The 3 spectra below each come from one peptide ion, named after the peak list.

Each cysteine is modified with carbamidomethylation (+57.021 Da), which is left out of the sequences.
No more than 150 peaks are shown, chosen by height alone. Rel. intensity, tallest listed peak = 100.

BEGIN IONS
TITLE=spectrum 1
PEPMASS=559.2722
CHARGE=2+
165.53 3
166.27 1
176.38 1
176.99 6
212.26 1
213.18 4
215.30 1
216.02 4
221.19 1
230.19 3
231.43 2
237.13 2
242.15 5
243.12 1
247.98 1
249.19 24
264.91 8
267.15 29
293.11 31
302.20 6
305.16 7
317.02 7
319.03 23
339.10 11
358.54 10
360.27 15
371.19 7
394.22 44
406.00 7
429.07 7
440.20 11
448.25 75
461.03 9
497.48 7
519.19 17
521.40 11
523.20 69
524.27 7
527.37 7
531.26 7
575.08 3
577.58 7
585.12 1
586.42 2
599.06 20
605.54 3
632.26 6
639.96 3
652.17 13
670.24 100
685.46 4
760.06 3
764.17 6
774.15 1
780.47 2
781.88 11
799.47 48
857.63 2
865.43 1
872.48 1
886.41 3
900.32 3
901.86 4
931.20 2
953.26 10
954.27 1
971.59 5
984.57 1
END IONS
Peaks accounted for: [(302.20, "y3-17"), (319.03, "y3"), (448.25, "y4"), (519.19, "y5"), (599.06, "b5"), (632.26, "y6"), (652.17, "b6-18"), (670.24, "b6"), (799.47, "b7"), (900.32, "b8"), (953.26, "b9-18"), (971.59, "b9")]
Best candidate: IEDQLAETAQ (confident)
PTMs: none
Backbone bonds with an ion: 6 of 9
Species: Bacillus subtilis

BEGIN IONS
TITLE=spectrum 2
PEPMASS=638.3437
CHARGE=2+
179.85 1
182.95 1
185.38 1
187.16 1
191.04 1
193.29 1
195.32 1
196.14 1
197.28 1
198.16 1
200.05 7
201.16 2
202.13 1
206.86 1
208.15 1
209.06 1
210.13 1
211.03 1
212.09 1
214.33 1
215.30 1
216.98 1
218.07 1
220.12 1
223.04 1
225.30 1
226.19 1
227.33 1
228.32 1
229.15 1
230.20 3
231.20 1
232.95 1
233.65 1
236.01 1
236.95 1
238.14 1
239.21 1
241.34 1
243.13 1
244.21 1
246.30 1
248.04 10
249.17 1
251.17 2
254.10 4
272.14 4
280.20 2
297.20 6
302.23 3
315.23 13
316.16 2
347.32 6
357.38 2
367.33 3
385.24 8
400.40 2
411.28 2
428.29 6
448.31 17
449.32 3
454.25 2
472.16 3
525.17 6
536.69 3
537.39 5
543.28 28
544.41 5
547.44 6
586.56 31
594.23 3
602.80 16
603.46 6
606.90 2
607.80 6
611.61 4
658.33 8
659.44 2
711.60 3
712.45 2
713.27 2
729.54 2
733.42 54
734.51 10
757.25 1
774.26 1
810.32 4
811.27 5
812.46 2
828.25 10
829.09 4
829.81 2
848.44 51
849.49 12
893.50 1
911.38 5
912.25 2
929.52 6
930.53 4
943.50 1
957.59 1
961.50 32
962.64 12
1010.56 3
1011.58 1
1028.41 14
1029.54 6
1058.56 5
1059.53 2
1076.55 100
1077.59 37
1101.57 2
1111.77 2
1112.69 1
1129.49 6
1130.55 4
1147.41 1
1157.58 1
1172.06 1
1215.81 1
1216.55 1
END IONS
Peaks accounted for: [(200.05, "b2"), (230.20, "y2-18"), (248.04, "y2"), (297.20, "b3-18"), (315.23, "b3"), (347.32, "y3"), (367.33, "y7^2"), (400.40, "a4"), (428.29, "b4"), (448.31, "y4"), (449.32, "y4+i"), (525.17, "b5-18"), (543.28, "b5"), (544.41, "b5+i"), (547.44, "y5"), (602.80, "y11^2"), (658.33, "b6"), (659.44, "b6+i"), (733.42, "y7"), (734.51, "y7+i"), (810.32, "b8-18"), (828.25, "b8"), (829.09, "b8+i"), (848.44, "y8"), (849.49, "y8+i"), (911.38, "b9-18"), (912.25, "b9-18+i"), (929.52, "b9"), (930.53, "b9+i"), (961.50, "y9"), (962.64, "y9+i"), (1010.56, "b10-18"), (1028.41, "b10"), (1029.54, "b10+i"), (1058.56, "y10-18"), (1076.55, "y10"), (1077.59, "y10+i"), (1129.49, "b11"), (1130.55, "b11+i")]
Best candidate: AKDLDDAVTVTK (confident)
PTMs: none
Backbone bonds with an ion: 11 of 11
Species: Bacillus subtilis

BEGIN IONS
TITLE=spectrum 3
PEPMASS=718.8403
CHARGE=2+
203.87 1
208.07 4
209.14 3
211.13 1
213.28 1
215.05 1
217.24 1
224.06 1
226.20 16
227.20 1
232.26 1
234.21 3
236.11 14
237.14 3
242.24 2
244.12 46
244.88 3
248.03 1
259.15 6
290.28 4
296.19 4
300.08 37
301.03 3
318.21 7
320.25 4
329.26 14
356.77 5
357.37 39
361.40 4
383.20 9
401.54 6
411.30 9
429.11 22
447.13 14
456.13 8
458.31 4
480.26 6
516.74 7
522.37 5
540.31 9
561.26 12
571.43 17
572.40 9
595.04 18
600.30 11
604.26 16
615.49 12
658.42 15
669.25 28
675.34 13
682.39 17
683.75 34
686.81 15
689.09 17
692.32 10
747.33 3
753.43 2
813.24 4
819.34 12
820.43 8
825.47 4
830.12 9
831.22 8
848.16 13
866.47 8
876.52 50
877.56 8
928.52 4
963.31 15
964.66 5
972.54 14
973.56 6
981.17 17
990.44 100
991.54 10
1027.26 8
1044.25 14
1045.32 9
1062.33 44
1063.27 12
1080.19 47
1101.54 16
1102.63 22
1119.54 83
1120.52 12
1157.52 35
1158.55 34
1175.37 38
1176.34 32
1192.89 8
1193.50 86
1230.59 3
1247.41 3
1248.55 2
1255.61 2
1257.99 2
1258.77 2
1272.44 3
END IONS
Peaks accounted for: [(226.20, "y2-18"), (244.12, "y2"), (290.28, "a2"), (300.08, "b2-18"), (318.21, "b2"), (357.37, "y3"), (429.11, "b3-18"), (447.13, "b3"), (456.13, "y4"), (561.26, "b4"), (571.43, "y5"), (600.30, "b5-18"), (819.34, "y7"), (820.43, "y7+i"), (848.16, "b7-18"), (866.47, "b7"), (876.52, "y8"), (877.56, "y8+i"), (963.31, "b8-18"), (972.54, "y9-18"), (981.17, "b8"), (990.44, "y9"), (991.54, "y9+i"), (1062.33, "b9-18"), (1063.27, "b9-18+i"), (1080.19, "b9"), (1101.54, "y10-18"), (1119.54, "y10"), (1120.52, "y10+i"), (1193.50, "b10"), (1230.59, "y11-17"), (1272.44, "b11-18")]
Best candidate: [+42.0106]-M[+15.9949]QENGTFDVLPK (probable)
PTMs: acetylation on the N-terminus and oxidation on M1
Backbone bonds with an ion: 8 of 11
Species: Bacillus subtilis

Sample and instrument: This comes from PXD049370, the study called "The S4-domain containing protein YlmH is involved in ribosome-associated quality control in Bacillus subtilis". organism=Bacillus subtilis subsp. subtilis str. 168. enzyme=trypsin. Measurements were performed with Q Exactive Plus as the instrument. Fragment tolerance: 0.5 m/z.